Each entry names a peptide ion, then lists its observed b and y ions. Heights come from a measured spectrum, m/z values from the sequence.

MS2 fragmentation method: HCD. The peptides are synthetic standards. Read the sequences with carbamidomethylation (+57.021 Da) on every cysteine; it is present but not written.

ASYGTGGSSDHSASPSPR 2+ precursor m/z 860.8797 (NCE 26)
781.845 ; intensité 999 [y16++]
700.313 ; intensité 929 [y15++]
671.803 ; intensité 360 [y14++]
456.257 ; intensité 290 [y4]
621.279 ; intensité 270 [y13++]
1241.551 ; intensité 250 [y13]
1178.471 ; intensité 240 [b13]
838.417 ; intensité 210 [y8]
1040.476 ; intensité 190 [y10]
1184.529 ; intensité 190 [y12]
1020.402 ; intensité 180 [b11]
614.326 ; intensité 170 [y6]
825.361 ; intensité 170 [y17++]
1265.503 ; intensité 170 [b14]
543.289 ; intensité 160 [y5]
701.358 ; intensité 160 [y7]

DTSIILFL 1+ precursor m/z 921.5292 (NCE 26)
530.282 ; intensité 999 [b5]
417.198 ; intensité 789 [b4]
643.366 ; intensité 460 [b6]
790.435 ; intensité 290 [b7]
279.170 ; intensité 180 [y2]
304.114 ; intensité 130 [b3]
505.338 ; intensité 70 [y4]
392.254 ; intensité 40 [y3]
217.082 ; intensité 30 [b2]

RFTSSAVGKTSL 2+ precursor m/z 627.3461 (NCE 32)
749.394 ; intensité 999 [b7]
518.283 ; intensité 919 [b10++]
806.416 ; intensité 669 [b8]
934.510 ; intensité 569 [b9]
650.326 ; intensité 370 [b6]
561.799 ; intensité 310 [b11++]
505.298 ; intensité 180 [y5]
219.134 ; intensité 130 [y2]
320.182 ; intensité 100 [y3]
448.277 ; intensité 90 [y4]
579.289 ; intensité 60 [b5]
467.759 ; intensité 40 [b9++]
1035.558 ; intensité 40 [b10]
132.102 ; intensité 30 [y1]
492.257 ; intensité 30 [b4]
375.201 ; intensité 20 [b7++]
405.224 ; intensité 20 [b3]
762.436 ; intensité 20 [y8]
304.177 ; intensité 10 [b2]
325.666 ; intensité 10 [b6++]
403.711 ; intensité 10 [b8++]

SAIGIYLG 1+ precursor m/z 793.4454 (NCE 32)
329.182 ; intensité 999 [b4]
442.266 ; intensité 270 [b5]
272.160 ; intensité 160 [b3]
605.329 ; intensité 110 [b6]
352.187 ; intensité 80 [y3]
159.076 ; intensité 60 [b2]
189.123 ; intensité 50 [y2]

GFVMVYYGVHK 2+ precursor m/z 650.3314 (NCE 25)
996.497 ; intensité 999 [y8]
766.388 ; intensité 919 [y6]
865.457 ; intensité 749 [y7]
304.166 ; intensité 699 [b3]
548.286 ; intensité 480 [y9++]
205.097 ; intensité 410 [b2]
435.206 ; intensité 360 [b4]
603.325 ; intensité 310 [y5]
498.752 ; intensité 240 [y8++]
534.274 ; intensité 200 [b5]
147.113 ; intensité 180 [y1]
440.262 ; intensité 180 [y4]
284.172 ; intensité 170 [y2]
1095.566 ; intensité 170 [y9]
1153.550 ; intensité 130 [b10]
621.821 ; intensité 40 [y10++]

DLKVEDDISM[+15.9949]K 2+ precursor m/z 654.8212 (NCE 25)
540.766 ; intensité 999 [y9++]
597.308 ; intensité 939 [y10++]
952.429 ; intensité 739 [y8]
853.361 ; intensité 539 [y7]
456.282 ; intensité 350 [b4]
609.291 ; intensité 220 [y5]
700.351 ; intensité 220 [b6]
494.264 ; intensité 190 [y4]
357.213 ; intensité 160 [b3]
724.318 ; intensité 150 [y6]
815.378 ; intensité 150 [b7]
381.180 ; intensité 130 [y3]
1080.524 ; intensité 110 [y9]
585.324 ; intensité 100 [b5]
928.462 ; intensité 80 [b8]
147.113 ; intensité 50 [y1]
229.118 ; intensité 50 [b2]
294.148 ; intensité 50 [y2]
1015.494 ; intensité 30 [b9]
1162.530 ; intensité 30 [b10]

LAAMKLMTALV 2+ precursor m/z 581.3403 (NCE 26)
931.510 ; intensité 999 [b9]
977.552 ; intensité 280 [y9]
185.128 ; intensité 270 [b2]
231.170 ; intensité 270 [y2]
1044.594 ; intensité 220 [b10]
860.473 ; intensité 180 [b8]
466.259 ; intensité 160 [b9++]
118.086 ; intensité 140 [y1]
256.166 ; intensité 100 [b3]
759.426 ; intensité 90 [b7]
906.515 ; intensité 70 [y8]
775.475 ; intensité 60 [y7]
1048.589 ; intensité 60 [y10]
430.740 ; intensité 50 [b8++]
522.801 ; intensité 50 [b10++]
387.206 ; intensité 40 [b4]
628.385 ; intensité 40 [b6]
515.301 ; intensité 30 [b5]
403.255 ; intensité 20 [y4]

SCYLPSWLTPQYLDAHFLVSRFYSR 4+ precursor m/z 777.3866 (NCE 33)
1000.013 ; intensité 999 [y16++]
248.070 ; intensité 579 [b2]
411.133 ; intensité 469 [b3]
691.870 ; intensité 382 [y11++]
1050.537 ; intensité 284 [y17++]
887.457 ; intensité 197 [y14++]
667.011 ; intensité 148 [y16+++]
1107.079 ; intensité 123 [y18++]
805.926 ; intensité 111 [y13++]
749.383 ; intensité 99 [y12++]
951.487 ; intensité 86 [y15++]
175.119 ; intensité 74 [y1]
524.217 ; intensité 62 [b4]
1200.118 ; intensité 49 [y19++]
1243.634 ; intensité 49 [y20++]
656.352 ; intensité 37 [y10++]
894.381 ; intensité 37 [b7]
1382.733 ; intensité 25 [y11]
572.283 ; intensité 12 [y4]
587.822 ; intensité 12 [y9++]
815.416 ; intensité 12 [y6]
1007.466 ; intensité 12 [b8]